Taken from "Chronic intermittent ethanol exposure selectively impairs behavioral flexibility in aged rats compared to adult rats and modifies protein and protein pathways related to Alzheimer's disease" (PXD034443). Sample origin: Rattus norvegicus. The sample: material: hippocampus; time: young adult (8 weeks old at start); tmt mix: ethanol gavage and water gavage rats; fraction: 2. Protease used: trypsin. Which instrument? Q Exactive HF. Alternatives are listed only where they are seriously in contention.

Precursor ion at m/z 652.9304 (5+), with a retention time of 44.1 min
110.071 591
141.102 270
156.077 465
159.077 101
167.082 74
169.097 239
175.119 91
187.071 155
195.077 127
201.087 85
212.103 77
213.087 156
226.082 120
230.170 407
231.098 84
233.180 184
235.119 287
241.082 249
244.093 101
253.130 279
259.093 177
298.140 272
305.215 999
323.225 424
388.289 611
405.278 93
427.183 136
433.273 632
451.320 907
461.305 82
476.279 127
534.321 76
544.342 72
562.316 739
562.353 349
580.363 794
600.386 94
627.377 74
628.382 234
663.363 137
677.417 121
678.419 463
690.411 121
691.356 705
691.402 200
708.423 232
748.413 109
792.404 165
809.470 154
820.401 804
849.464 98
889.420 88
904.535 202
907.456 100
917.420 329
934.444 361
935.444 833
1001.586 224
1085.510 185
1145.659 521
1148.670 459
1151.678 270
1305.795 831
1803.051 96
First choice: [TMTpro]-QEEENPAEETGEEK[TMTpro]QDTQEK[TMTpro]
Confidence: probable, 90%
Other possibilities: n/a
Modifications: a TMTpro tag on the N-terminus, a TMTpro tag on K14 and a TMTpro tag on K20
Monoisotopic mass: 3259.6150 Da
Precursor error: +0.2 ppm
Explained intensity: 45%
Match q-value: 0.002
Source protein: Alpha-endosulfine (Ensa, P60841)
Residues the ladder does not order: P6-D16
Peak labels: 451.320 [y1]; 580.363 [y2]; 708.423 [y3]; 809.470 [y4]; 433.273 [b1]; 562.316 [b2]; 691.356 [b3]; 820.401 [b4]; 934.444 [b5]; 562.353 [y2-H2O]; 690.411 [y3-H2O]; 691.402 [y3-NH3]; 917.420 [b5-NH3]; 1085.510 [b7-NH3]; 405.278 [a1]; 534.321 [a2]; 663.363 [a3]; 792.404 [a4]; 298.140 [int(PAE)]; 427.183 [int(PAEE)]; 748.413 [int(GEEK[TMTpro])]; 305.215 [cleaved tag]